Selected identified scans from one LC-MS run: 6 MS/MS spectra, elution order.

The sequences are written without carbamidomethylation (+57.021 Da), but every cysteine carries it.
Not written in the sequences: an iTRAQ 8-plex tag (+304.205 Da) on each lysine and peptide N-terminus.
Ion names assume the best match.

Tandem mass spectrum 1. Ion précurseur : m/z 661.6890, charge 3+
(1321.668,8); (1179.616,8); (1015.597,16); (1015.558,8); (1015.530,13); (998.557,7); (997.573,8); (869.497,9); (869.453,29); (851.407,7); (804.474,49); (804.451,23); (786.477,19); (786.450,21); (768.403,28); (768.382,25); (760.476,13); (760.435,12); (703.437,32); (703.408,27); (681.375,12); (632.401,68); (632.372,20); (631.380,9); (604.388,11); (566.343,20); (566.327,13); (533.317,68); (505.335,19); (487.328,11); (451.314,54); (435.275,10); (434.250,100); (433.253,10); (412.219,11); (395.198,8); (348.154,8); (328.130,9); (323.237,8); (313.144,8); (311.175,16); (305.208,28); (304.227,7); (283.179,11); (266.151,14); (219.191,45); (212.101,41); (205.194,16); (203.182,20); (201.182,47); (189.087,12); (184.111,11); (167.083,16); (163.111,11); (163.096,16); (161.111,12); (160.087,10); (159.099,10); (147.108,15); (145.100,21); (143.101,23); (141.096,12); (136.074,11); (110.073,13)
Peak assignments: 434.250 -> b1, 533.317 -> b2, 632.401 -> b3, 451.314 -> y1, 804.474 -> b5, 212.101 -> PN internal, 703.437 -> b4, 869.453 -> y5, 768.403 -> y4, 566.343 -> y2, 505.335 -> a2, 786.477 -> b5-H2O, 681.375 -> y3, 189.087 -> TS internal, 604.388 -> a3, 412.219 -> TPNV internal, 1179.616 -> y8, 997.573 -> b7-H2O, 1015.558 -> b7, 998.557 -> b7-NH3
Candidates, best first:
1) EVVATPNVTSDDK - 0.99
Modified residues: only the fixed ones
Monoisotopic mass: 1982.0782 Da
Explained intensity: 47%
Cleavages seen: 11 of 12
Neutral mass: 1982.045 Da

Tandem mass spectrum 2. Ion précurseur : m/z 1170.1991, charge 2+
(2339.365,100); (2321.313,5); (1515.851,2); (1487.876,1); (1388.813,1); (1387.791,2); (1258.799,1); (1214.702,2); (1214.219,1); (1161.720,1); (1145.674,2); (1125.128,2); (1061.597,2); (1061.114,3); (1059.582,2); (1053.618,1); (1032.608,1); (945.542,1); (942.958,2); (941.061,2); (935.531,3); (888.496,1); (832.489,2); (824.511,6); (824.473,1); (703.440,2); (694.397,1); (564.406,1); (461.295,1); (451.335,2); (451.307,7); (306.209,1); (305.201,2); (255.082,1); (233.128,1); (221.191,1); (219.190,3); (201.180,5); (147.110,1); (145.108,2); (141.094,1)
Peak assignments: 2339.365 -> precursor, 824.511 -> y4, 1387.791 -> b9, 1145.674 -> b7, 1515.851 -> b10, 832.489 -> b4, 703.440 -> b3, 1032.608 -> b6, 564.406 -> y2, 888.496 -> b12++, 1487.876 -> a10, 694.397 -> b9++
Candidates, best first:
1) RLEELSLLEQPYIK - 0.90
Modified residues: only the fixed ones
Monoisotopic mass: 2338.3722 Da
Explained intensity: 67%
Cleavages seen: 7 of 13
Neutral mass: 2338.384 Da

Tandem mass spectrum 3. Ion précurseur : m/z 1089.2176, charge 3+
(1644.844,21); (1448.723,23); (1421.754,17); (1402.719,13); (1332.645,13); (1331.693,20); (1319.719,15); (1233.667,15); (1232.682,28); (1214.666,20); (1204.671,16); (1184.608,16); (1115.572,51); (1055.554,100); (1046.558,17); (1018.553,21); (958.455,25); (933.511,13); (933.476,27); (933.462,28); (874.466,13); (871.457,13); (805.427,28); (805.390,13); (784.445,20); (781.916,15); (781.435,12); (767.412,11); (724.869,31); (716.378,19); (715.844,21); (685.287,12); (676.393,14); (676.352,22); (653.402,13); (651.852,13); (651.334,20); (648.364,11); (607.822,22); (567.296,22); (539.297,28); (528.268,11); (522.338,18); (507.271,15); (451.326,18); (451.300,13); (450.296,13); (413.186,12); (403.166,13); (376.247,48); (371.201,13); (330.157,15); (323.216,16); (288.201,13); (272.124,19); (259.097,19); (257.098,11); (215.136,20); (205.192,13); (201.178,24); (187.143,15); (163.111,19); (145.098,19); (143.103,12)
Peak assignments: 1055.554 -> y7, 1115.572 -> b7-H2O, 376.247 -> b1, 724.869 -> b10++, 1232.682 -> b8, 805.427 -> b4, 933.476 -> b5, 1448.723 -> b10, 567.296 -> b7++, 607.822 -> b8-H2O++, 1644.844 -> b12-H2O, 1214.666 -> b8-H2O, 784.445 -> y4, 651.334 -> b9-H2O++, 272.124 -> PSS internal, 451.326 -> y1, 1046.558 -> b6, 1184.608 -> y8, 1204.671 -> a8, 653.402 -> y3, 403.166 -> PSSM internal, 871.457 -> y5, 1402.719 -> y10, 767.412 -> y4-NH3
Candidates, best first:
1) AYHEQLSVSEITNSAFEPSSMMAK - 0.99
Modified residues: only the fixed ones
Monoisotopic mass: 3264.6256 Da
Explained intensity: 48%
Cleavages seen: 14 of 23
Neutral mass: 3264.631 Da

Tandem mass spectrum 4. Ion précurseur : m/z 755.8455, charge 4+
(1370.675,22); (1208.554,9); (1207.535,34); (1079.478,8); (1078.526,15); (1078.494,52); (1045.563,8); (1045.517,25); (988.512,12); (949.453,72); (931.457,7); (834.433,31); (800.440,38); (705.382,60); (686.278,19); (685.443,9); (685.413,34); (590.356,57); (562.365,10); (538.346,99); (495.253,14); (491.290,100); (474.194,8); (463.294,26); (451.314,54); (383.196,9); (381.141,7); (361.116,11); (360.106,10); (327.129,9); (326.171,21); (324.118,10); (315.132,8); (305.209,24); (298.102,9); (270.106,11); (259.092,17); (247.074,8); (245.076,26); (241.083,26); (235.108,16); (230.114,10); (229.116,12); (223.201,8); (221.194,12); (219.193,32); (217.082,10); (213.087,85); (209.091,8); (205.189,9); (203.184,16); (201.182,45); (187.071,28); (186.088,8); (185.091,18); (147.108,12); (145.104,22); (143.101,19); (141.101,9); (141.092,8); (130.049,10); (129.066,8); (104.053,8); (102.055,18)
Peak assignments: 491.290 -> b1, 538.346 -> y2, 213.087 -> PD internal, 949.453 -> b5, 705.382 -> b3, 590.356 -> b2, 451.314 -> y1, 1078.494 -> b6, 800.440 -> y4, 685.413 -> y3, 1207.535 -> b7, 834.433 -> b4, 187.071 -> EG internal, 245.076 -> DE internal, 463.294 -> a1, 1045.517 -> y7, 305.209 -> cleaved tag, 1370.675 -> y10, 326.171 -> PDL internal, 185.091 -> PD-CO internal, 102.055 -> imm E, 259.092 -> EE internal, 235.108 -> FS internal, 229.116 -> DL internal, 988.512 -> y6, 361.116 -> GGMD internal, 217.082 -> DE-CO internal, 562.365 -> a2, 186.088 -> GAG internal, 104.053 -> imm M, 129.066 -> GA internal, 247.074 -> MD internal
Candidates, best first:
1) WVDEDEEEGAGEPDLGGMDFSK - 0.99
Modified residues: only the fixed ones
Monoisotopic mass: 3019.3854 Da
Explained intensity: 72%
Cleavages seen: 14 of 21
Neutral mass: 3019.353 Da

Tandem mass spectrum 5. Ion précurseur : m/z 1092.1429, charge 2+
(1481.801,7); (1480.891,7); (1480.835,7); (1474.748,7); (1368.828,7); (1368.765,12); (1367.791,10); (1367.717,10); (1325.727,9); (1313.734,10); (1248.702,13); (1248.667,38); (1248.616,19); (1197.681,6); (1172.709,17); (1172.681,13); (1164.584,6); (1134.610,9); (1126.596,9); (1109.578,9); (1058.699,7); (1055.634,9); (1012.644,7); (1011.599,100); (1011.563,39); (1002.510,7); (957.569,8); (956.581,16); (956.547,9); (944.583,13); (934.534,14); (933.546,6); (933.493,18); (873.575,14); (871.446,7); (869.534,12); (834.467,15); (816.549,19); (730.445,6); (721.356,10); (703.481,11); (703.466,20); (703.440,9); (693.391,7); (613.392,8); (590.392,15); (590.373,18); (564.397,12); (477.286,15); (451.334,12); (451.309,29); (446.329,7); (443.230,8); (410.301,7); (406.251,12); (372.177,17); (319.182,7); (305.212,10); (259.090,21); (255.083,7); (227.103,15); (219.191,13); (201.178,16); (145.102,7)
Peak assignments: 1011.599 -> y11, 703.466 -> b4, 816.549 -> b5, 590.373 -> b3, 1172.709 -> b9, 873.575 -> b6, 305.212 -> cleaved tag, 1367.791 -> y15, 1109.578 -> y12-NH3, 1480.835 -> y16
Candidates, best first:
1) TALLLGAIDPAIGGIAISGR - 0.90
Modified residues: only the fixed ones
Monoisotopic mass: 2182.2992 Da
Explained intensity: 26%
Cleavages seen: 5 of 19
Neutral mass: 2182.271 Da
Further peaks fit a co-eluting peptide: ETGELVSLDPEMLQLQEVSSFALK (3+), giving 869.534 -> y5, 1055.634 -> y7, 1248.667 -> b9, 1474.748 -> b11

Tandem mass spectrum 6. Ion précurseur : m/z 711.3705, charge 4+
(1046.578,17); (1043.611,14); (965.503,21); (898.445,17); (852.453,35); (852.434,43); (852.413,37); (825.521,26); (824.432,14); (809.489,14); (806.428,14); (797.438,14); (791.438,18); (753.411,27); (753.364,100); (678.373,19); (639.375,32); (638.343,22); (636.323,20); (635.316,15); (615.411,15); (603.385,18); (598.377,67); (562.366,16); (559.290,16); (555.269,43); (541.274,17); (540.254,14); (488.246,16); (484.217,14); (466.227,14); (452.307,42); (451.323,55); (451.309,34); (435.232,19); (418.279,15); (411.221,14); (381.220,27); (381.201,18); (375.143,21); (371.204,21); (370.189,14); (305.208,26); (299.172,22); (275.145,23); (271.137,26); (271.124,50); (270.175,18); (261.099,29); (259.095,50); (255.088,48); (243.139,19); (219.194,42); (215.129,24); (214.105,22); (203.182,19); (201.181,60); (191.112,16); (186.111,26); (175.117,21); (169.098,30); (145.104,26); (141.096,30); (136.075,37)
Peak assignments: 753.364 -> b4, 451.323 -> y1, 852.434 -> b5, 136.075 -> imm Y, 305.208 -> cleaved tag, 638.343 -> b3, 965.503 -> b6, 1043.611 -> y7, 809.489 -> y5
Candidates, best first:
1) FADDVIEASDGIVYFSVASTK - 0.90
Modified residues: only the fixed ones
Monoisotopic mass: 2841.4898 Da
Explained intensity: 19%
Cleavages seen: 7 of 20
Neutral mass: 2841.453 Da

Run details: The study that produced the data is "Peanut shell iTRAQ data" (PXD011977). Organism of origin: Arachis hypogaea. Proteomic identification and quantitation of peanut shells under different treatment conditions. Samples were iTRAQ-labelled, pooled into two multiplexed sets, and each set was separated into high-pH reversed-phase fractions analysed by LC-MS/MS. Conditions of this sample: run type: fraction series; material: shell; extract: high-pH reversed-phase peptide fraction; itraq channels: mixed treatment conditions. The sample was digested using trypsin. The measurements were made on TripleTOF 5600.